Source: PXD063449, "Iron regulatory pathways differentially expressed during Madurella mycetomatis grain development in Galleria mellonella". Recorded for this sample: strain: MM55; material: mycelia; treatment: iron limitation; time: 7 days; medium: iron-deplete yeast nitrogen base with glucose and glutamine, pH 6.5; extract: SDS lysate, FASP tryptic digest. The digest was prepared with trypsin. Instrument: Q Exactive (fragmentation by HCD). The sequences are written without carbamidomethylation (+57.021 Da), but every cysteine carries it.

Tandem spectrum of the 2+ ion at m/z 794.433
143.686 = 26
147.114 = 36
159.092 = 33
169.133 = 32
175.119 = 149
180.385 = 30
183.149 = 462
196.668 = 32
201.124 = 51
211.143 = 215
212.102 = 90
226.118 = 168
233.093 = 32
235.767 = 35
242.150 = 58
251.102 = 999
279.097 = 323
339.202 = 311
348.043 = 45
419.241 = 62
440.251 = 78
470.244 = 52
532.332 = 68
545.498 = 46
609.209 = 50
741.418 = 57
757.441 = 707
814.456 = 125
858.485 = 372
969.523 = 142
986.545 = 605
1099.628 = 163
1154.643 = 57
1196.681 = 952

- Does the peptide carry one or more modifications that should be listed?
  None to report.

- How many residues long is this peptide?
  The peptide is 13 residues long.

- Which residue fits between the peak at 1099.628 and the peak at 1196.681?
  The distance between the peaks is 97.053, which fits the residue mass of proline (P), 97.053.

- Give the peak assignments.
  175.119 [y1] | 183.149 [IP-28 internal] | 211.143 [IP internal] | 226.118 [PQ internal] | 242.150 [LQ internal] | 251.102 [a2] | 279.097 [b2] | 339.202 [PLQ internal] | 419.241 [y3] | 440.251 [PLQT internal] | 470.244 [PQLM internal] | 532.332 [y4] | 757.441 [y6] | 858.485 [y7] | 969.523 [y8-17] | 986.545 [y8] | 1099.628 [y9] | 1196.681 [y10]

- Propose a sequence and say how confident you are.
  {"DYIPLQTPQLMLR": "99%"}

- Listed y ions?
  y1, y3, y4, y6, y7, y8, y9 and y10.

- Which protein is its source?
  Serine--tRNA ligase, cytoplasmic (MMYC01_200713, A0A175WDN5), residues 195 to 207.